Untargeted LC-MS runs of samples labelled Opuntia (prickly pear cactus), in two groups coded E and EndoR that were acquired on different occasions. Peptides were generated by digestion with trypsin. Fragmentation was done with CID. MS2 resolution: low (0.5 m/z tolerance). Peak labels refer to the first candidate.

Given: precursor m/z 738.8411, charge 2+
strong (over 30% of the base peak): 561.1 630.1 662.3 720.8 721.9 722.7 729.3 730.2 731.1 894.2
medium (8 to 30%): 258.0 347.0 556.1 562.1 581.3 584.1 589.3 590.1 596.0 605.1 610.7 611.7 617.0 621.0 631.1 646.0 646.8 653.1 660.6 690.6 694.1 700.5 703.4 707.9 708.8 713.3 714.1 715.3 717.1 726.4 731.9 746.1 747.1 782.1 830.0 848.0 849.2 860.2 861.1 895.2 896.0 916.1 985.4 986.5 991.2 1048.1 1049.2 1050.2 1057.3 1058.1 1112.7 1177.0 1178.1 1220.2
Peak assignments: y3 at 347.0 | y5 at 561.1 | y5+i at 562.1 | y11^2 at 589.3 | b6 at 617.0 | b7-17 at 714.1 | y7 at 746.1 | y8 at 860.2 | b9 at 916.1 | y9 at 991.2
What it could be:
1. DAIEGMNGQTLDGR 0.99
PTMs: none
Molecular formula: C58H97N19O24S
Mass error: +0.1 ppm
Matched intensity: 14%
Bond coverage: 6 of 13
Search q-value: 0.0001
Neutral mass: 1475.668 Da
Order not fixed by the main ion series: D1-I3, E4-G5, G8-Q9, T10-L11, D12-R14